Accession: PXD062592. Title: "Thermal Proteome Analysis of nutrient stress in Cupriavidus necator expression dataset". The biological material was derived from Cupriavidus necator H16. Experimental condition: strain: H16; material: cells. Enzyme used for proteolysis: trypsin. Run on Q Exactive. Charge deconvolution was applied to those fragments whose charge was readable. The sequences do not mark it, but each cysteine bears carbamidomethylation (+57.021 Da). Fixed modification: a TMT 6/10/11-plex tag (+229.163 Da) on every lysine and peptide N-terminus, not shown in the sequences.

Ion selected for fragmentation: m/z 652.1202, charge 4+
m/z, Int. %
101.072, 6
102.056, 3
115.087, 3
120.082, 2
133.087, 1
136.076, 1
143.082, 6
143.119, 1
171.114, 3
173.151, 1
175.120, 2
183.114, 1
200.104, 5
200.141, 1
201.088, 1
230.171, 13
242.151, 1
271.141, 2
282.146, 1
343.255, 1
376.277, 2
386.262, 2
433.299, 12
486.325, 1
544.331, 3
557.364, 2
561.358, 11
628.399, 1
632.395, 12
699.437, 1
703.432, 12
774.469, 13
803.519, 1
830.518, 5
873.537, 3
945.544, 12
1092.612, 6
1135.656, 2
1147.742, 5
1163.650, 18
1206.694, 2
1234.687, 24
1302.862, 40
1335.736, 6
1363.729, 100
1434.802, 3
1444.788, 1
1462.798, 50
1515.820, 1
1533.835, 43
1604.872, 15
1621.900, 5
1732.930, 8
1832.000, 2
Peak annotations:
* 433.30 = y2
* 561.36 = y3
* 632.40 = y4
* 703.43 = y5
* 774.47 = y6
* 873.54 = y7
* 830.52 = b3
* 945.54 = b4
* 1092.61 = b5
* 1163.65 = b6
* 1234.69 = b7
* 1363.73 = b8
* 1462.80 = b9
* 1533.84 = b10
* 1604.87 = b11
* 1732.93 = b12
* 1832.00 = b13
* 544.33 = y3-NH3
* 1444.79 = b9-H2O
* 1515.82 = b10-H2O
* 1135.66 = a6
* 1206.69 = a7
* 1335.74 = a8
* 1434.80 = a9
* 115.09 = int AA-CO
* 143.08 = int AA
* 143.12 = int VA-CO
* 171.11 = int VA
* 200.10 = int AQ
* 201.09 = int AE
* 242.15 = int VAA
* 271.14 = int AAQ
* 486.33 = int QK
* 557.36 = int AQK
* 628.40 = int AAQK
* 101.07 = Imm-Q
* 102.06 = Imm-E
* 120.08 = Imm-F
* 230.17 = tag ion
Potential peptides:
#1 KQDDFAAEVAAQVAAAQKG | firm
Molecular formula: C106[13C]12H192N27[15N]3O35
Calculated monoisotopic mass: 2604.4480 Da
Precursor mass error: +1.4 ppm
Bond coverage: 15 of 18
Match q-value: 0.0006
Source protein: Elongation factor Ts (tsf, Q0KA17)
Organism: Cupriavidus necator
Residues the ladder does not order: K1-D3, K18-G19